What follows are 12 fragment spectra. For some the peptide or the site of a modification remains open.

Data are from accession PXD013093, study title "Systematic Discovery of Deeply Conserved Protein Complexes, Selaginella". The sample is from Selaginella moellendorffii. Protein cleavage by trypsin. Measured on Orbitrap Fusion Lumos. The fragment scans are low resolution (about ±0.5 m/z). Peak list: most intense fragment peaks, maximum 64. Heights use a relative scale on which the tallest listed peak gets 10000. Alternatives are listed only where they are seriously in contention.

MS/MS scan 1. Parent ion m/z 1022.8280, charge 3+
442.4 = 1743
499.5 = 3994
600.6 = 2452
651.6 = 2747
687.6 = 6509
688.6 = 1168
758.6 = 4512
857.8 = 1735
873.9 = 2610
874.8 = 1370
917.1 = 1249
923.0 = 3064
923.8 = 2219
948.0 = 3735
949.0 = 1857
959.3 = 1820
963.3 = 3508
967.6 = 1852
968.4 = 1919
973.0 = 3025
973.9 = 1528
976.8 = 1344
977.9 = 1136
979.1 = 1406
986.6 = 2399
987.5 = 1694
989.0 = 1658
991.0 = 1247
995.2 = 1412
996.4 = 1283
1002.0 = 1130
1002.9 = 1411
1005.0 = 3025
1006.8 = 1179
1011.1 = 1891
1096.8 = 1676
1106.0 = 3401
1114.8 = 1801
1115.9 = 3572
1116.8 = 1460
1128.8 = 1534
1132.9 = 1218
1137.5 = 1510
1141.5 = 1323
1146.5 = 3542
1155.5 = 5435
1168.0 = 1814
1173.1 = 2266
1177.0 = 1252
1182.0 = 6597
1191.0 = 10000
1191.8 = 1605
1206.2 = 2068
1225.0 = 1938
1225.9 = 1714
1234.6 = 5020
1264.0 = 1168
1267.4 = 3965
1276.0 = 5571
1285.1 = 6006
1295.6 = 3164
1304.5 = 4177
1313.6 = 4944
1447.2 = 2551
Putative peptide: unidentified

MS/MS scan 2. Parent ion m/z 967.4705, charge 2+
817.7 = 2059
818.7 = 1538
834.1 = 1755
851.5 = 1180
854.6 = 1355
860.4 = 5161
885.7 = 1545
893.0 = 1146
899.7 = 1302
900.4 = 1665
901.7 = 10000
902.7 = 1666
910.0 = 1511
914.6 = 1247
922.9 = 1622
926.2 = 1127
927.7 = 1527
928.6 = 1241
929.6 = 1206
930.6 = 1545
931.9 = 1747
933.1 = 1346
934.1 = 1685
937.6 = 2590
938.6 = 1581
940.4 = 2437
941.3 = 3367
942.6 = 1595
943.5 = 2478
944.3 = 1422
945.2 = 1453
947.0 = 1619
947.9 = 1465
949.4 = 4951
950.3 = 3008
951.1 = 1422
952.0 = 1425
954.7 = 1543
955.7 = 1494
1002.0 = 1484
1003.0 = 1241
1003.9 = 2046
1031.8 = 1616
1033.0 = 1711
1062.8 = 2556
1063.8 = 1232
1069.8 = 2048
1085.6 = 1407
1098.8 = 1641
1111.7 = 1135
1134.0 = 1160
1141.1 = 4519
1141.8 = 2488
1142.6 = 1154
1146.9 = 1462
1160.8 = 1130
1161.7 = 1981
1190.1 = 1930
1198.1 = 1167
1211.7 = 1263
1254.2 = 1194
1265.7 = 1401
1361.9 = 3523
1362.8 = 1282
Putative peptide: VDPSNFLETLGGSSGAEPR picked at isotope +1 (35%)
Assigned peaks:
817.7  y9
860.4  y17^2
930.6  y10
1031.8  y11
1098.8  b10-H2O
1160.8  y12

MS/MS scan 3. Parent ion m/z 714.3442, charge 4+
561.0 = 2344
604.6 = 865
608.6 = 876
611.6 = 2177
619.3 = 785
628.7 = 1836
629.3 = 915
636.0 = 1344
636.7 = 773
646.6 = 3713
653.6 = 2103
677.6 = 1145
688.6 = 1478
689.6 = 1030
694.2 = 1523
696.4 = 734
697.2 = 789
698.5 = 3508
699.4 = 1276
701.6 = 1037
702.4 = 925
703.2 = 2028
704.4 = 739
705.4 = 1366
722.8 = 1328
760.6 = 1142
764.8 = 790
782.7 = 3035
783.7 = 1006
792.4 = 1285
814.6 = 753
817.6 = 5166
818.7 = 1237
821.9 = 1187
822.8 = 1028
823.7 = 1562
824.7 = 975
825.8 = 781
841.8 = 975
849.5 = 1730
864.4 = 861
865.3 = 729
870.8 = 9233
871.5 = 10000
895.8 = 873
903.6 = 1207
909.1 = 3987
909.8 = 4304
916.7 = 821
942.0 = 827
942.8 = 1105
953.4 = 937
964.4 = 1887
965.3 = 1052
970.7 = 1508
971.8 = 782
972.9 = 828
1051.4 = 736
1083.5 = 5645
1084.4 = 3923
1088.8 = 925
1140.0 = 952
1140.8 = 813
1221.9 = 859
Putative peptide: KDPAYLPYDM(+15.99)DKEYHFLFSSLEK picked at isotope +2 (99%)
Residues whose order the peaks leave open: P3-A4, P7-Y8, M10-D11, K12-H15, L17-K23
Assigned peaks:
636.0  y15^3 or y10^2
688.6  b6
764.8  y12^2
814.6  y19^3
823.7  y7
824.7  y7 iso1
870.8  y21^3
895.8  y14^2
909.1  y22^3
942.0  b15^2
953.4  y15^2
970.7  y8
971.8  y8 iso1
1140.0  y18^2

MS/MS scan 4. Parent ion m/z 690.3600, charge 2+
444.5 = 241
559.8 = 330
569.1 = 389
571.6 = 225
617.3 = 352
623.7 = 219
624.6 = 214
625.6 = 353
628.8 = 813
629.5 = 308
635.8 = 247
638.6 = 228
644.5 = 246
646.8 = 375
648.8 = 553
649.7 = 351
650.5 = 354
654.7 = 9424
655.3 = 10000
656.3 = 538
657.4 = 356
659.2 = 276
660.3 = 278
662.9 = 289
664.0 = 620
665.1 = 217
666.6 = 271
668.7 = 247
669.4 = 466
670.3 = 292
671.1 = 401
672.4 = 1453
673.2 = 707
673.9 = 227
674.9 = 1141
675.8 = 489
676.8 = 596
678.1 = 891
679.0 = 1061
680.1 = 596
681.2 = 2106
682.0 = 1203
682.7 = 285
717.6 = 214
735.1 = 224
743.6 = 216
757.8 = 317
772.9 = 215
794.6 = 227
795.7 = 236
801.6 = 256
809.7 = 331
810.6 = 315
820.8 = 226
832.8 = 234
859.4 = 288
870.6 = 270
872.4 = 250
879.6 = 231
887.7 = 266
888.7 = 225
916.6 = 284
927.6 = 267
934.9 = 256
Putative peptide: no peptide assigned

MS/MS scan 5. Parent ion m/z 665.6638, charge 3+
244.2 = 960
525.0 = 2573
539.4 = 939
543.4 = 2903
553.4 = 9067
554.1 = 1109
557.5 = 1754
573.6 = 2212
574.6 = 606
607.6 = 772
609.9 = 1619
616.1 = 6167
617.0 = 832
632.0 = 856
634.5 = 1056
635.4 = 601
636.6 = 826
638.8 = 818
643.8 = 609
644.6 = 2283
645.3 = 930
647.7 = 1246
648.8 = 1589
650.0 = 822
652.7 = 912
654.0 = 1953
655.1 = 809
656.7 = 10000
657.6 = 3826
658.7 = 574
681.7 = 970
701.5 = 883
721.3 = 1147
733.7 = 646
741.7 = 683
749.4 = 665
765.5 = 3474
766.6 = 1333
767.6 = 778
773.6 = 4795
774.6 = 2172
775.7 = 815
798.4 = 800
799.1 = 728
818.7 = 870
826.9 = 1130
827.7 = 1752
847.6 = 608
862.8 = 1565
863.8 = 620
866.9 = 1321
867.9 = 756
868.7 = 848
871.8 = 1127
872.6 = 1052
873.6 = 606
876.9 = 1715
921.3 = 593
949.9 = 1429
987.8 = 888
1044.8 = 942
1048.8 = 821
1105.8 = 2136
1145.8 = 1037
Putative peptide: PGVM(+15.99)INHPNGDNVYAGVPK (98%)
Residues whose order the peaks leave open: M4-I5, N6-H7, P8-D11, Y14-G16, P18-K19
Assigned peaks:
244.2  y2
616.1  y12^2
632.0  b12^2
634.5  y6
681.7  b13^2
741.7  y14^2
765.5  b7
766.6  b7 iso1
826.9  b16^2
847.6  y8
871.8  y16^2
876.9  b17^2
921.3  y17^2
949.9  y18^2

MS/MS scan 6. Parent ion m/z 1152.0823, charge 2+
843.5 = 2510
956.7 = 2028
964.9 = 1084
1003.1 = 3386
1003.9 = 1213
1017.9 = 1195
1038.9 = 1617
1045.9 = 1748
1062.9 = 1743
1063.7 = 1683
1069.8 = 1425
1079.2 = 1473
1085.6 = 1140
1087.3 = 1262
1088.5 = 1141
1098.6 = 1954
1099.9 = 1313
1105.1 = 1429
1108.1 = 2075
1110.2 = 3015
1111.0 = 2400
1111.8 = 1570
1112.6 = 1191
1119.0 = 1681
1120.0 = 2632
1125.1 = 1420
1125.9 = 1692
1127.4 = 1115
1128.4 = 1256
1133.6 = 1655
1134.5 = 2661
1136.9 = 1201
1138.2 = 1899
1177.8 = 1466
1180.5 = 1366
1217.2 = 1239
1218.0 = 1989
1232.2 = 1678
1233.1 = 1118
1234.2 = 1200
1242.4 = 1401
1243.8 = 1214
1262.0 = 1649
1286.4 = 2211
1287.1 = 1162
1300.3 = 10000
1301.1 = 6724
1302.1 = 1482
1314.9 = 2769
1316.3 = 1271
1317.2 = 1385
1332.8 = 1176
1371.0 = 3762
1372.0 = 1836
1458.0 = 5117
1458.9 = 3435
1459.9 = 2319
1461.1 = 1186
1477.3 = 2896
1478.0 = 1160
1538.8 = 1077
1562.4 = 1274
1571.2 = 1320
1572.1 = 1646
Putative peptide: LVYQDLLSGDELLSDSFPYK picked at isotope +1 (50%)
Assigned peaks:
843.5  y7
956.7  y8
1045.9  y18^2
1069.8  y9
1371.0  y12
1372.0  y12 iso1
1458.0  y13
1458.9  y13 iso1
1571.2  y14

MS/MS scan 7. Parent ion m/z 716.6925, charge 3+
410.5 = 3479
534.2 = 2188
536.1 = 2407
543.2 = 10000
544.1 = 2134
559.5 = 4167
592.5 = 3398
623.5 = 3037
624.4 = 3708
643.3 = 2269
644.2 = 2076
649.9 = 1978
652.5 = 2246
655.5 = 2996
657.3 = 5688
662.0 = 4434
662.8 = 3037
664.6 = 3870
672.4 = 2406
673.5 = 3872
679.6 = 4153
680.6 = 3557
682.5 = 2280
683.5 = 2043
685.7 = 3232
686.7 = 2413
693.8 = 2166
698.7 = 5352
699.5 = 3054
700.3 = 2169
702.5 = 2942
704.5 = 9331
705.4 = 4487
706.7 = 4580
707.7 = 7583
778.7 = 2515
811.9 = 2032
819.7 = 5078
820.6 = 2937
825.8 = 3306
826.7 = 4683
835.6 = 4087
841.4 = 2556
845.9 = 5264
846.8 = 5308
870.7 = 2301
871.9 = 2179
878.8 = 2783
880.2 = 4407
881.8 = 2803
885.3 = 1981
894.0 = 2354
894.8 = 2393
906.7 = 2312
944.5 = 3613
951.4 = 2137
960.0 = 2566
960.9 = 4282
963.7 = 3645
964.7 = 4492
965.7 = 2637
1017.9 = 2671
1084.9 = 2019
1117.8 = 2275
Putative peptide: IFQHEYDHLEGVLYIDR picked at isotope +1 (90%); else IFQ(+0.98)HEYDHLEGVLYIDR (10%)
Either deamidation, or the instrument picked a heavier isotope.
Residues whose order the peaks leave open: F2-Q3, H4-E5, Y6-H8, L13-R17
Assigned peaks (best match):
536.1  b8^2
592.5  b9^2
655.5  b5
657.3  b10^2
679.6  y5
685.7  b11^2
778.7  y6
835.6  y7
880.2  y14^2
964.7  y8
965.7  y8 iso1
1017.9  y16^2

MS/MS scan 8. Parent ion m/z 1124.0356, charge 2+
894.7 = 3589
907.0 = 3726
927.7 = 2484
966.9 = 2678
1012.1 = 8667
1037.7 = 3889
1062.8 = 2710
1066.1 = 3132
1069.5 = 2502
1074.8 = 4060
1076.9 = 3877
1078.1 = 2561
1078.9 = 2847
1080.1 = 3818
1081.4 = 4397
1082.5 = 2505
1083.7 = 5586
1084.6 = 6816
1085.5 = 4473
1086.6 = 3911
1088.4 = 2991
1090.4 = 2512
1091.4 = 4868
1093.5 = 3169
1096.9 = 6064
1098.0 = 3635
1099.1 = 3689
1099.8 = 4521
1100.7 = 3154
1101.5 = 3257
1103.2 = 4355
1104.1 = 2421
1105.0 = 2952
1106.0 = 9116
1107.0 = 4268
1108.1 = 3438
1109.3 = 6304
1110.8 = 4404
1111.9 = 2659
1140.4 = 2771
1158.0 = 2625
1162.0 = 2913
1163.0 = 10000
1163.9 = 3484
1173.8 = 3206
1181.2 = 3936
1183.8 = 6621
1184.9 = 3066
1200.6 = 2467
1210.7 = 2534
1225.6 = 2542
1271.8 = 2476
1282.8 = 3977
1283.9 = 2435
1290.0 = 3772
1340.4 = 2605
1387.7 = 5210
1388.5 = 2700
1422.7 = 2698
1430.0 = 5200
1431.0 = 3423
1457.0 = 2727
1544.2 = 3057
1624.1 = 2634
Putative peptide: NAEFEIIFVSSDRDEEAFK picked at isotope +1 (70%)
Assigned peaks:
894.7  y7
966.9  y16^2
1096.9  y9
1098.0  y9 iso1
1183.8  y10
1184.9  y10 iso1
1282.8  y11
1283.9  y11 iso1
1430.0  y12
1431.0  y12 iso1
1624.1  b14

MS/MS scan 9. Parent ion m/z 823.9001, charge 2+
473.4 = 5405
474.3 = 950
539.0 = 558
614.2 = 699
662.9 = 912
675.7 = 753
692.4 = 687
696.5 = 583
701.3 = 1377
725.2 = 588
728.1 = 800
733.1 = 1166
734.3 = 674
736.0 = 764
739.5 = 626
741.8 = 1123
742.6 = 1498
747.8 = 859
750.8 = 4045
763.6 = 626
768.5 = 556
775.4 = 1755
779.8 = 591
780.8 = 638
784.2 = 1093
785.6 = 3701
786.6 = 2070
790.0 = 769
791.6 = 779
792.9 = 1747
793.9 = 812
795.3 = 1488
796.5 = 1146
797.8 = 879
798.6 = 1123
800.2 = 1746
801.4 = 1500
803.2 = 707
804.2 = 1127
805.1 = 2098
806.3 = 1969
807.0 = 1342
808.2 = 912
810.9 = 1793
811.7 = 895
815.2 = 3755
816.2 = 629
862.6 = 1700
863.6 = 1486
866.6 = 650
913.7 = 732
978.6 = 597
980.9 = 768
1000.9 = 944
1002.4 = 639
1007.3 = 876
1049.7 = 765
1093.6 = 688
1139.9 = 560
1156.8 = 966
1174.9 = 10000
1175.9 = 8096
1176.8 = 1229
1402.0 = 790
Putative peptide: VASSQSSSKPSQPEVE (35%)
Assigned peaks:
473.4  y4 or b5
750.8  b15^2
768.5  y7-NH3
785.6  y7
786.6  y7 iso1
815.2  prec-H2O^2
862.6  b9
913.7  y8
1156.8  b12-H2O or y11-H2O
1174.9  y11
1175.9  y11 iso1

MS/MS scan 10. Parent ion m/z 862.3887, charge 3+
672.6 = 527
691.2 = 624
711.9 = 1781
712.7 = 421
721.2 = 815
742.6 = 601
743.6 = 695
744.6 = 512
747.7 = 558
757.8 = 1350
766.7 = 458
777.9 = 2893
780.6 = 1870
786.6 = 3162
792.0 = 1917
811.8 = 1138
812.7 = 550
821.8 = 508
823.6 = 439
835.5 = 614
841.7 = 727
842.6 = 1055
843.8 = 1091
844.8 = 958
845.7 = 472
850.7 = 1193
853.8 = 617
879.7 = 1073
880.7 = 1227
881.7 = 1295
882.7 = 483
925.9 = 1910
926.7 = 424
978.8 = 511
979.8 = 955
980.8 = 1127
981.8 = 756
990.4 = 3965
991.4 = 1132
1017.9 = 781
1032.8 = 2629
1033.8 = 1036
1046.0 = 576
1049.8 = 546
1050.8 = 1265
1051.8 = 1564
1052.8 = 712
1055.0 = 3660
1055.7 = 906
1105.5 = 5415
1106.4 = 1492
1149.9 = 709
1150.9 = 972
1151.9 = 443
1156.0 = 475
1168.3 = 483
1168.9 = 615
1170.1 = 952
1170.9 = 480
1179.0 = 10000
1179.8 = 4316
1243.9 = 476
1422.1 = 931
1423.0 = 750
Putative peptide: VEFTEEEVQIFYEEGDVDHN(+0.98)R (50%)
Assigned peaks:
691.2  y11^2
757.8  b12^2
786.6  y19^3
811.8  y13^2
925.9  y15^2
990.4  y16^2
1055.0  y17^2
1105.5  y18^2
1170.1  y19-H2O^2
1179.0  y19^2

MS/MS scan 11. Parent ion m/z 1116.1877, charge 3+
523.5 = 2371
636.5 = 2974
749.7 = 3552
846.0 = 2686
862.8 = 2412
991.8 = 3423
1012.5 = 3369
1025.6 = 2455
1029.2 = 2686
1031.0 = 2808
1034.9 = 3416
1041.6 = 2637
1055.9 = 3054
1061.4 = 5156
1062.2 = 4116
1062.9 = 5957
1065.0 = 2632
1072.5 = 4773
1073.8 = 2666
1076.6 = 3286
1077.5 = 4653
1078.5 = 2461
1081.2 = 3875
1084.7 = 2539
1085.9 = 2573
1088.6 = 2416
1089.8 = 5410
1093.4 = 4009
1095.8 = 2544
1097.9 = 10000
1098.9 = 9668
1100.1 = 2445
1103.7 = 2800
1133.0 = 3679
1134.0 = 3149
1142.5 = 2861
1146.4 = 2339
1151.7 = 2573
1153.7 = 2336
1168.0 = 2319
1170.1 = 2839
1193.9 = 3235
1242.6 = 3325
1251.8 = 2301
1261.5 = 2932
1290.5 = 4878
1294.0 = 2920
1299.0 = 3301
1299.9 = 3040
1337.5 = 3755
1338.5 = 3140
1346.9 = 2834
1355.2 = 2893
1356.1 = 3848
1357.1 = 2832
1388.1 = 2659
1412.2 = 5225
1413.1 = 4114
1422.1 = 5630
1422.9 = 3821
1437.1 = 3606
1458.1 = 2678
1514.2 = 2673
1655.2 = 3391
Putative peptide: SDFREPLN(+0.98)IGSDEMVSMNEMAEIILGFGDK picked at isotope +1 (50%); else SDFREPLNIGSDEMVSMN(+0.98)EMAEIILGFGDK picked at isotope +1 (35%)
Assigned peaks (best match):
523.5  y5
636.5  y6
749.7  y7
862.8  y8
991.8  y9
1012.5  b18^2
1062.9  y10
1073.8  b9
1077.5  b19^2
1193.9  y11
1346.9  b24-H2O^2
1356.1  b24^2
1437.1  y13
1655.2  y15

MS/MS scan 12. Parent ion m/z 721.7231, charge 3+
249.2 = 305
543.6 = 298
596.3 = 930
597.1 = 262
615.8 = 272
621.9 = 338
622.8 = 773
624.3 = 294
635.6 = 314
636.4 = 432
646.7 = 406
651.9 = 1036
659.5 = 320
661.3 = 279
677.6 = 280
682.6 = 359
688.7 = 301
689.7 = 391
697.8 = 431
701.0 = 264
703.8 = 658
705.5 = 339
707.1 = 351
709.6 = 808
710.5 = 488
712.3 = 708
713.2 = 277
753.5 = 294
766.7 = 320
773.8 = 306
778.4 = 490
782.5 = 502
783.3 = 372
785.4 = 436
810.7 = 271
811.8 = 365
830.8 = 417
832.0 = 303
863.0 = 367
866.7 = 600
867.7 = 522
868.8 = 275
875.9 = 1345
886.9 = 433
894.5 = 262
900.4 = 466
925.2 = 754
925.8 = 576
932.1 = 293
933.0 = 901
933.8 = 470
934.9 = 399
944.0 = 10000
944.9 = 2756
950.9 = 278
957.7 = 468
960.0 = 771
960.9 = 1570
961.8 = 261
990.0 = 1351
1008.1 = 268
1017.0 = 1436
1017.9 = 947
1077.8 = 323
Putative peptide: YISDDIQELKPTLFAGVPR picked at isotope +1 (95%)
Residues whose order the peaks leave open: Y1-I2, S3-P11, T12-R19
Assigned peaks:
249.2  a2
651.9  b11^2
944.0  y17^2